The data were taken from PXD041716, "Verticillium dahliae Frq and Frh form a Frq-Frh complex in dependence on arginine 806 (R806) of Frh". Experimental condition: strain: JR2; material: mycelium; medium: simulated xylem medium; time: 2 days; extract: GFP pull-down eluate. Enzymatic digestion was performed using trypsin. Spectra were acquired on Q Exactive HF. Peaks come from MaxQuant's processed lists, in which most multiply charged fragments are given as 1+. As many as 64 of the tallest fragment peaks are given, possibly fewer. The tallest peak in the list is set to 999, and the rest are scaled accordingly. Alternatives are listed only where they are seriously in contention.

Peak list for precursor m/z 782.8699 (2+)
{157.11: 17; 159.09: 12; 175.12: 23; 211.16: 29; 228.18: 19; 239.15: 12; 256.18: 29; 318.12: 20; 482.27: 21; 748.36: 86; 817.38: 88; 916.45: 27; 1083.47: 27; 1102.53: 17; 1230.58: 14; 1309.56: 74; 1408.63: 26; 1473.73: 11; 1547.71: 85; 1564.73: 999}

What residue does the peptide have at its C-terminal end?
That is arginine (R).

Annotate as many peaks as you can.
ion	m/z
y1-H2O+	157.11
immonium W	159.09
y1+	175.12
a2+	228.18
b2-NH3+	239.15
b2+	256.18
y2-NH3+	318.12
b4+	482.27
y5+	748.36
b7+	817.38
b8+	916.45
y8+	1083.47
b9+	1102.53
b10+	1230.58
y10+	1309.56
y11+	1408.63
precursor+	1564.73

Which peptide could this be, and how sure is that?
RVPEYGDVWQC[Carbamidomethyl]R
Match confidence: firm, 99%
Other contenders: none

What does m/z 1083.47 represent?
m/z 1083.47 is y8+: the last 8 residues (YGDVWQCR), charge 1+.

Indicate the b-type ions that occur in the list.
b2, b4, b7, b8, b9 and b10.